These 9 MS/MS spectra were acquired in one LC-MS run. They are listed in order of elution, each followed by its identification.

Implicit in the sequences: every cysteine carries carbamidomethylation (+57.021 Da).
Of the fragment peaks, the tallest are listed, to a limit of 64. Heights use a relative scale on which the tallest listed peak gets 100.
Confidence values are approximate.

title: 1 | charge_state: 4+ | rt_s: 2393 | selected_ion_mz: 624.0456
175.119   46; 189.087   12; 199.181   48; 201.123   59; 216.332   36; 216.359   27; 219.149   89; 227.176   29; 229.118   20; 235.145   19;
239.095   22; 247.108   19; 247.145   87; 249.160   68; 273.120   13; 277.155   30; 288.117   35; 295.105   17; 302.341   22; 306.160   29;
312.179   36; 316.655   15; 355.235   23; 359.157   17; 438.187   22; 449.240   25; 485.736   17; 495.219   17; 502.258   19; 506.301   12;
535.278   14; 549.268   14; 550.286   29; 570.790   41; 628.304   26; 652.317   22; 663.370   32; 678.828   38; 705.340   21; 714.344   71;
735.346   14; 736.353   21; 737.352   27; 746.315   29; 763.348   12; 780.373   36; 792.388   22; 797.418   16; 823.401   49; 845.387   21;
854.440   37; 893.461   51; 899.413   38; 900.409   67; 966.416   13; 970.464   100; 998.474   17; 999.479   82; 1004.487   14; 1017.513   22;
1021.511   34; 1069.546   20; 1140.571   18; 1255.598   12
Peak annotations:
* 175.119 = y(1)
* 312.179 = y(2)
* 449.240 = y(3)
* 550.286 = y(4)
* 663.370 = y(5)
* 823.401 = y(6)
* 970.464 = y(7)
* 485.736 = y(7)++
* 1069.546 = y(8)
* 535.278 = y(8)++
* 1140.571 = y(9)
* 570.790 = y(9)++
* 1255.598 = y(10)
* 628.304 = y(10)++
* 678.828 = y(11)++
* 714.344 = y(12)++
* 792.388 = y(14)++
* 277.155 = b(2)
* 549.268 = b(5)
* 966.416 = b(10)
* 705.340 = y(12)-H2O++
* 249.160 = a(2)
* 273.120 = int(SAN)
* 288.117 = int(ATD)
* 359.157 = int(DSGV)
Sequences that fit:
1. IYSANTGDSGVATDAVFCLTHHR with an M+1 precursor [0.99]
Calculated mass: 2491.1550 Da; Bond coverage: 16 of 22

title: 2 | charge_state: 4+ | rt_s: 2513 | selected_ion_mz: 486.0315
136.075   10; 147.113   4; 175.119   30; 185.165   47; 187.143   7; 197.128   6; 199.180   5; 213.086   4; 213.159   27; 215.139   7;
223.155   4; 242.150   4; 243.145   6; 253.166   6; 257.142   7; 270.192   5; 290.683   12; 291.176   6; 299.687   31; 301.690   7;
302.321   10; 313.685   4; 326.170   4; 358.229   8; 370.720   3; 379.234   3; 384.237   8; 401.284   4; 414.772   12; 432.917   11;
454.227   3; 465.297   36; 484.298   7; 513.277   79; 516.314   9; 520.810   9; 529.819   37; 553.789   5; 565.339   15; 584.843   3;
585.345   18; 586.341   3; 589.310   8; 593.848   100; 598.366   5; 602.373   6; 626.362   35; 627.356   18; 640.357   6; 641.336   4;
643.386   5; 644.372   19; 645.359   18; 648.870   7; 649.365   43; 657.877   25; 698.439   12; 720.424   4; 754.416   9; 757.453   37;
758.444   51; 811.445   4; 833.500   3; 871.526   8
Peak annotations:
* 175.119 = y(1)
* 602.373 = y(5)
* 301.690 = y(5)++
* 358.229 = y(6)++
* 414.772 = y(7)++
* 465.297 = y(8)++
* 529.819 = y(9)++
* 565.339 = y(10)++
* 593.848 = y(11)++
* 657.877 = y(12)++
* 270.192 = b(2)
* 384.237 = b(3)
* 513.277 = b(4)
* 257.142 = b(4)++
* 626.362 = b(5)
* 313.685 = b(5)++
* 754.416 = b(6)
* 811.445 = b(7)
* 484.298 = y(4)-NH3
* 585.345 = y(5)-NH3
* 520.810 = y(9)-H2O++
* 584.843 = y(11)-H2O++
* 648.870 = y(12)-H2O++
* 649.365 = y(12)-NH3++
* 253.166 = b(2)-NH3
* 598.366 = a(5)
* 187.143 = int(TL-CO)
* 197.128 = int(TL-H2O)
* 215.139 = int(TL)
* 242.150 = int(LQ)
Sequences that fit:
1. LRNELQGAETLITGLRR with an M+1 precursor [0.99]
Calculated mass: 1939.0963 Da; Bond coverage: 12 of 16; Organism: Giardia duodenalis

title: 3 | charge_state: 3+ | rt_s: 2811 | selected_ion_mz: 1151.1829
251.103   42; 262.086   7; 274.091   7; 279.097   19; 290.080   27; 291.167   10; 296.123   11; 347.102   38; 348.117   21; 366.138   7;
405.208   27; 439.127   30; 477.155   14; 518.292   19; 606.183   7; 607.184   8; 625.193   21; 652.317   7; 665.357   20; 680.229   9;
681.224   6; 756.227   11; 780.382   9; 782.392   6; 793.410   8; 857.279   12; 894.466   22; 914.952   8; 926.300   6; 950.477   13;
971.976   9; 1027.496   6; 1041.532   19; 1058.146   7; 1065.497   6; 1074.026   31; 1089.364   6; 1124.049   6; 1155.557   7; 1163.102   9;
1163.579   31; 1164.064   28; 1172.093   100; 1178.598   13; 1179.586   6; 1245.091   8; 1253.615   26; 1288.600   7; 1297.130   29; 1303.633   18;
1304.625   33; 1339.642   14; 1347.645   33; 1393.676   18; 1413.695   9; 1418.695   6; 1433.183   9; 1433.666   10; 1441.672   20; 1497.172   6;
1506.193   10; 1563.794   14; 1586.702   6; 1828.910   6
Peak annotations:
* 291.167 = y(3)
* 405.208 = y(4)
* 518.292 = y(5)
* 665.357 = y(6)
* 793.410 = y(7)
* 894.466 = y(8)
* 1041.532 = y(9)
* 1178.598 = y(10)
* 1393.676 = y(12)
* 1563.794 = y(14)
* 782.392 = y(14)++
* 1828.910 = y(16)
* 914.952 = y(16)++
* 971.976 = y(17)++
* 1074.026 = y(19)++
* 1172.093 = y(21)++
* 1253.615 = y(22)++
* 1297.130 = y(23)++
* 1347.645 = y(24)++
* 1441.672 = y(26)++
* 1506.193 = y(27)++
* 279.097 = b(2)
* 439.127 = b(3)
* 625.193 = b(5)
* 756.227 = b(6)
* 857.279 = b(7)
* 1065.497 = y(19)-NH3++
* 1163.102 = y(21)-H2O++
* 1163.579 = y(21)-NH3++
* 1245.091 = y(22)-NH3++
* 1288.600 = y(23)-NH3++
* 1433.183 = y(26)-NH3++
* 607.184 = b(5)-H2O
* 926.300 = b(8)-H2O
* 1089.364 = b(9)-H2O
* 251.103 = a(2)
* 262.086 = int(CE-CO)
* 290.080 = int(CE)
* 347.102 = int(CEG)
* 652.317 = int(PVGFNH)
Sequences that fit:
1. DYCEGMTSYPVGFNHQGISQHFTQFLNSGK with an M+2 precursor [0.99]
Calculated mass: 3448.5241 Da; Bond coverage: 21 of 29; Organism: Giardia duodenalis

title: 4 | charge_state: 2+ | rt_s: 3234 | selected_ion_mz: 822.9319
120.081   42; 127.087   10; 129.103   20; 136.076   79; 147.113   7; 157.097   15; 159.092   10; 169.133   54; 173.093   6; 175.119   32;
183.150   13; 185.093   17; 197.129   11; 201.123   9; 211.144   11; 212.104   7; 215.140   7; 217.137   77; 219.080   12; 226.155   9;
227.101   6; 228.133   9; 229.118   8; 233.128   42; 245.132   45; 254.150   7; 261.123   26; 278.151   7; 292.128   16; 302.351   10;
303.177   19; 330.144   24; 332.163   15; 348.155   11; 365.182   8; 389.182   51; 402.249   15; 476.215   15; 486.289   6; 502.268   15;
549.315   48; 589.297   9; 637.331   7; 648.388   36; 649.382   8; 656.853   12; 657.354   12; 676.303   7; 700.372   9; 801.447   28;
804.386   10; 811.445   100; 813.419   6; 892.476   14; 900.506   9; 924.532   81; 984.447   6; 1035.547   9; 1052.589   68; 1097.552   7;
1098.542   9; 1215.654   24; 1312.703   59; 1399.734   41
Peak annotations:
* 175.119 = y(1)
* 303.177 = y(2)
* 402.249 = y(3)
* 549.315 = y(4)
* 648.388 = y(5)
* 811.445 = y(6)
* 924.532 = y(7)
* 1052.589 = y(8)
* 1215.654 = y(9)
* 1312.703 = y(10)
* 656.853 = y(10)++
* 1399.734 = y(11)
* 700.372 = y(11)++
* 245.132 = b(2)
* 332.163 = b(3)
* 217.137 = a(2)
* 157.097 = int(SP-CO)
* 185.093 = int(SP)
* 219.080 = int(MS)
* 228.133 = int(VQ)
* 233.128 = int(PY-CO)
* 261.123 = int(PY)
* 292.128 = int(YQ)
* 330.144 = int(SPY-H2O)
* 348.155 = int(SPY)
* 389.182 = int(PYQ)
* 476.215 = int(SPYQ)
* 502.268 = int(PYQL)
* 120.081 = F immonium
* 136.076 = Y immonium
* 657.354 = y(10)++ 13C
Sequences that fit:
1. IMSPYQLYVFVQR with an M+1 precursor [0.99]
Calculated mass: 1642.8541 Da; Bond coverage: 11 of 12; Organism: Giardia duodenalis

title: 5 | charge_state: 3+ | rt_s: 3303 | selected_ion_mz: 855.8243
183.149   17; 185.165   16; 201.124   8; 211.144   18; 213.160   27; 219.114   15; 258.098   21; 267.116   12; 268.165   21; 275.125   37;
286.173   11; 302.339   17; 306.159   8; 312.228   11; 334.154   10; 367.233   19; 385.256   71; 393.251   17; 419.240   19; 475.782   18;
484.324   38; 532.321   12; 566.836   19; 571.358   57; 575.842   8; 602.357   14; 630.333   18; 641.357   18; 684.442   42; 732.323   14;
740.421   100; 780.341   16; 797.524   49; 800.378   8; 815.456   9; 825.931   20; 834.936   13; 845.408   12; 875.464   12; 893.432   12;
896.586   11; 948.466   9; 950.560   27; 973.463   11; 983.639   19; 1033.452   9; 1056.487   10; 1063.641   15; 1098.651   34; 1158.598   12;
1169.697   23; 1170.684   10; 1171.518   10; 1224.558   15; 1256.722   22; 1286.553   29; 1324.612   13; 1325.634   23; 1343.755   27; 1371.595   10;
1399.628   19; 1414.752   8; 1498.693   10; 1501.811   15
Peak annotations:
* 385.256 = y(3)
* 484.324 = y(4)
* 571.358 = y(5)
* 684.442 = y(6)
* 797.524 = y(7)
* 896.586 = y(8)
* 1098.651 = y(10)
* 1169.697 = y(11)
* 1256.722 = y(12)
* 1343.755 = y(13)
* 1501.811 = y(15)
* 275.125 = b(2)
* 641.357 = b(6)
* 740.421 = b(7)
* 419.240 = b(8)++
* 950.560 = b(9)
* 475.782 = b(9)++
* 1063.641 = b(10)
* 532.321 = b(10)++
* 575.842 = b(11)++
* 834.936 = b(17)++
* 566.836 = b(11)-H2O++
* 602.357 = b(12)-H2O++
* 825.931 = b(17)-H2O++
* 875.464 = b(18)-H2O++
* 183.149 = int(PL-CO)
* 185.165 = int(VL-CO)
* 201.124 = int(LS)
* 211.144 = int(PL)
* 213.160 = int(VL)
* 268.165 = int(AVP)
* 367.233 = int(PVVA)
Sequences that fit:
1. HHPVVAVPLLSASSADSVLLSVPLR with an M+1 precursor [0.99]
Calculated mass: 2563.4486 Da; Bond coverage: 17 of 24

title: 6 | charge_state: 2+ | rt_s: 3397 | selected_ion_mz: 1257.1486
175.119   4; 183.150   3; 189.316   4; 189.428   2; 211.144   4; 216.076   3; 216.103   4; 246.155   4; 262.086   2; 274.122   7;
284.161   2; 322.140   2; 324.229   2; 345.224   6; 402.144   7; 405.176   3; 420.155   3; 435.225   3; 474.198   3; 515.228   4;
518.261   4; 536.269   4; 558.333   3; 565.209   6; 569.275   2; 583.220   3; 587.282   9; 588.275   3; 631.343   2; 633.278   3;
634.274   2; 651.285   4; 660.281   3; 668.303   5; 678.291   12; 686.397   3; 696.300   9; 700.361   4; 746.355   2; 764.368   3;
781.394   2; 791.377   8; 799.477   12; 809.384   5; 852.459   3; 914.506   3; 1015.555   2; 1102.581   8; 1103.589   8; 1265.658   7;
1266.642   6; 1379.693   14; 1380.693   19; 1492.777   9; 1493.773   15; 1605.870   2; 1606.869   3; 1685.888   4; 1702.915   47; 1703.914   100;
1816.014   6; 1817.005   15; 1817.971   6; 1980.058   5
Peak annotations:
* 175.119 = y(1)
* 246.155 = y(2)
* 345.224 = y(3)
* 558.333 = y(5)
* 686.397 = y(6)
* 799.477 = y(7)
* 914.506 = y(8)
* 1015.555 = y(9)
* 1102.581 = y(10)
* 1265.658 = y(11)
* 1379.693 = y(12)
* 1492.777 = y(13)
* 1605.870 = y(14)
* 1702.915 = y(15)
* 1816.014 = y(16)
* 274.122 = b(2)
* 696.300 = b(6)
* 809.384 = b(7)
* 1685.888 = y(15)-NH3
* 515.228 = b(5)-H2O
* 678.291 = b(6)-H2O
* 791.377 = b(7)-H2O
* 668.303 = a(6)
* 781.394 = a(7)
* 322.140 = int(GTY)
* 324.229 = int(LPI)
* 420.155 = int(CTGT)
* 435.225 = int(GTYL)
* 1103.589 = y(10) 13C
* 1380.693 = y(12) 13C
* 1493.773 = y(13) 13C
* 1606.869 = y(14) 13C
* 1703.914 = y(15) 13C
* 1817.005 = y(16) 13C
Sequences that fit:
1. ICTGTYLPIINYSTDLQNVVAR with an M+2 precursor [0.90]
2. ICTGTYLPIIN(+0.98)YSTDLQNVVAR with an M+1 precursor [0.10]
Calculated mass: 2510.2839 Da; Bond coverage: 16 of 21

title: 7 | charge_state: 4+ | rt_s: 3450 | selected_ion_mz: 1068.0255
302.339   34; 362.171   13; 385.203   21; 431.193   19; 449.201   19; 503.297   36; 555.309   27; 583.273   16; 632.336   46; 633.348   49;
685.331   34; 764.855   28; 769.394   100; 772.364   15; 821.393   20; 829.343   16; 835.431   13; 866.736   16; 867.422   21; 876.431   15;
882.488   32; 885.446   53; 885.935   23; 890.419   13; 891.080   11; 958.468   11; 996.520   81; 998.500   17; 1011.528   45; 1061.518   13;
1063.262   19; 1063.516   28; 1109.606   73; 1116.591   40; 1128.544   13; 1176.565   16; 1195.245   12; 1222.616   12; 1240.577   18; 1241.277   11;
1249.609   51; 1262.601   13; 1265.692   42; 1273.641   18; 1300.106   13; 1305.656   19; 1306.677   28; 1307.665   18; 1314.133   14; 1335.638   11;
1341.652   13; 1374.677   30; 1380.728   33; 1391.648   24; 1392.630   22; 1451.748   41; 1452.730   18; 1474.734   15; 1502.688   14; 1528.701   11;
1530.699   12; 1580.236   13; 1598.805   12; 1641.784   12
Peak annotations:
* 503.297 = y(4)
* 632.336 = y(5)
* 769.394 = y(6)
* 385.203 = y(6)++
* 882.488 = y(7)
* 996.520 = y(8)
* 1109.606 = y(9)
* 555.309 = y(9)++
* 1265.692 = y(11)
* 633.348 = y(11)++
* 1380.728 = y(12)
* 1451.748 = y(13)
* 1598.805 = y(14)
* 835.431 = y(15)++
* 958.468 = y(17)++
* 1249.609 = y(22)++
* 1273.641 = y(33)+++
* 362.171 = b(3)
* 449.201 = b(4)
* 685.331 = b(6)
* 772.364 = b(7)
* 885.446 = b(8)
* 1262.601 = b(11)
* 1391.648 = b(12)
* 1528.701 = b(13)
* 764.855 = b(13)++
* 1641.784 = b(14)
* 821.393 = b(14)++
* 998.500 = b(17)++
* 1176.565 = b(20)++
* 866.736 = b(22)+++
* 890.419 = b(23)+++
* 1240.577 = y(22)-H2O++
* 431.193 = b(4)-H2O
* 867.422 = b(8)-H2O
* 876.431 = b(15)-H2O++
* 1063.262 = precursor-NH3++++
* 583.273 = int(PELQD)
* 1063.516 = precursor-NH3++++ 13C
Sequences that fit:
1. VFDSVHSLFTEEHLKPELQDMDAFADGVLNIHESQLR with an M+2 precursor [0.95]
Calculated mass: 4266.0692 Da; Bond coverage: 23 of 36

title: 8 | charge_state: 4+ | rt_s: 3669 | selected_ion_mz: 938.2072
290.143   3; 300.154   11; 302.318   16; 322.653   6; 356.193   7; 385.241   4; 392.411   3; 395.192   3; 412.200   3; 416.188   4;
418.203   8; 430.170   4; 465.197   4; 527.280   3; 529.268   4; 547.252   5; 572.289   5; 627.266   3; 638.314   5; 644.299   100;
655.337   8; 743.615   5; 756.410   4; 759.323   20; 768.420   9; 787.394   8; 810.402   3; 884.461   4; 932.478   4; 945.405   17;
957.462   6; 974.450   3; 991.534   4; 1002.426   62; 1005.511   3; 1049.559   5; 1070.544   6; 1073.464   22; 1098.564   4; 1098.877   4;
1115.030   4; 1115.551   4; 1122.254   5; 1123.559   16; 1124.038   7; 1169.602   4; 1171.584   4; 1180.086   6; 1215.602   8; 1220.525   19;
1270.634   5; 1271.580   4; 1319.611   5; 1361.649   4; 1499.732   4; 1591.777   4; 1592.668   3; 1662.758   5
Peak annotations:
* 290.143 = y(2)
* 418.203 = y(3)
* 547.252 = y(4)
* 644.299 = y(5)
* 322.653 = y(5)++
* 759.323 = y(6)
* 945.405 = y(7)
* 1002.426 = y(8)
* 1073.464 = y(9)
* 1220.525 = y(10)
* 1319.611 = y(11)
* 300.154 = b(3)
* 527.280 = b(5)
* 655.337 = b(6)
* 768.420 = b(7)
* 1123.559 = b(19)++
* 1180.086 = b(20)++
* 1215.602 = b(21)++
* 627.266 = y(5)-NH3
* 638.314 = b(6)-NH3
* 1115.030 = b(19)-NH3++
* 1171.584 = b(20)-NH3++
* 356.193 = int(INQ)
* 416.188 = int(PFGN)
* 430.170 = int(AGWD)
Sequences that fit:
1. LADINQIYTQEAWQRPFGNIAVFAGWDPEQDR with an M+1 precursor [0.90]
Calculated mass: 3747.8070 Da; Bond coverage: 16 of 31

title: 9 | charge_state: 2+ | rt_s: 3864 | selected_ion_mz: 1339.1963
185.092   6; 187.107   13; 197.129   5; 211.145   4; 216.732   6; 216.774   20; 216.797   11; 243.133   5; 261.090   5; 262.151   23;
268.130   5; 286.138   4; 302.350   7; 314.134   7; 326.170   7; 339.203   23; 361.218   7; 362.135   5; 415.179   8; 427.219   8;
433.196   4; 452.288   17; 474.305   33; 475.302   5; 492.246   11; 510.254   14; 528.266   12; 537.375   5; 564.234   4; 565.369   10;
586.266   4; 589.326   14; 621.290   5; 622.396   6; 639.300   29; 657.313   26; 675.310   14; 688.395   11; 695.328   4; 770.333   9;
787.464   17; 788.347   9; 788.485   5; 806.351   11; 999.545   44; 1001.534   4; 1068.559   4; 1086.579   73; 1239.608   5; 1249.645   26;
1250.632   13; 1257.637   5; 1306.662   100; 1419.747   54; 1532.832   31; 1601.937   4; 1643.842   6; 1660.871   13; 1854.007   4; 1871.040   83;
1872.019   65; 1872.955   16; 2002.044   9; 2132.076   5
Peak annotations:
* 262.151 = y(2)
* 361.218 = y(3)
* 474.305 = y(4)
* 589.326 = y(5)
* 688.395 = y(6)
* 787.464 = y(7)
* 999.545 = y(9)
* 1086.579 = y(10)
* 1249.645 = y(11)
* 1306.662 = y(12)
* 1419.747 = y(13)
* 1532.832 = y(14)
* 1660.871 = y(15)
* 1871.040 = y(17)
* 2002.044 = y(18)
* 1001.534 = y(18)++
* 243.133 = b(2)
* 675.310 = b(6)
* 806.351 = b(7)
* 1257.637 = b(11)
* 1068.559 = y(10)-H2O
* 1643.842 = y(15)-NH3
* 1854.007 = y(17)-NH3
* 326.170 = b(3)-H2O
* 427.219 = b(4)-H2O
* 528.266 = b(5)-H2O
* 657.313 = b(6)-H2O
* 788.347 = b(7)-H2O
* 1239.608 = b(11)-H2O
* 185.092 = int(SP)
* 187.107 = int(VS)
* 211.145 = int(PL)
* 261.090 = int(EM)
* 339.203 = int(PLQ)
* 362.135 = int(TEM)
* 452.288 = int(PLQL)
* 565.369 = int(PLQLL)
Sequences that fit:
1. EITTTEMPLQLLGYSPDVVDLVSR with an M+1 precursor [0.99]
Calculated mass: 2675.3728 Da; Bond coverage: 16 of 23

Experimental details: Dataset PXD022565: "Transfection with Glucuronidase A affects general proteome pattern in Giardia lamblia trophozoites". Origin (species): Giardia duodenalis assemblage B. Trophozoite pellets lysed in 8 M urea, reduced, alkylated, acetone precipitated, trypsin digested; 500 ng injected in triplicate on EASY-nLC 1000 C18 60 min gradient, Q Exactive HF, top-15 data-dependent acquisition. Protein cleavage by trypsin. The mass spectrometer used was Q Exactive HF, with HCD as the fragmentation method.